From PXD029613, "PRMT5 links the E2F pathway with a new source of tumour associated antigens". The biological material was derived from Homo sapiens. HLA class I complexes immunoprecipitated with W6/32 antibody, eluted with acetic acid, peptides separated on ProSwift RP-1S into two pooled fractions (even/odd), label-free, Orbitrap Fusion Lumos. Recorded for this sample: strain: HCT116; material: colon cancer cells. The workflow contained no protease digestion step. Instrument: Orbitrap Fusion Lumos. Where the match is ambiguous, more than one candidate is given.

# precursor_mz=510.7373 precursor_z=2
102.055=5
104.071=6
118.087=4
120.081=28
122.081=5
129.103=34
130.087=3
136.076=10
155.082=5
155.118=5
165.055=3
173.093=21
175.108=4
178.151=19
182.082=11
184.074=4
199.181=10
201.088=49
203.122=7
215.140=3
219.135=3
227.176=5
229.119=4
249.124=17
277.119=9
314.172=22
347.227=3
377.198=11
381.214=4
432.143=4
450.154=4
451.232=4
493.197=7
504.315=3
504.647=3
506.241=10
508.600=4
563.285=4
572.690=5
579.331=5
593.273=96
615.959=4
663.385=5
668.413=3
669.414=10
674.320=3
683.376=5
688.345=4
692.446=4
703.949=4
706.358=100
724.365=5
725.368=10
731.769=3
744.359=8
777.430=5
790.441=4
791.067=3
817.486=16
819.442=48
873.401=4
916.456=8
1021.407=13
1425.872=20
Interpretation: FEESFKAY (prob. 90%)
Mods: none; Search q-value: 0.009; Protein: Pre-mRNA-splicing factor SYF1 (XAB2, Q9HCS7); Protein's organism: Homo sapiens; Measured neutral mass: 1019.460 Da; Residues the ladder does not order: E3-S4, K6-A7
Explained peaks: 120.08 is imm(F); 249.12 is a2; 182.08 is y1; 136.08 is imm(Y); 277.12 is b2; 744.36 is y6; 493.20 is b4; 102.06 is imm(E); 873.40 is y7; 381.21 is y3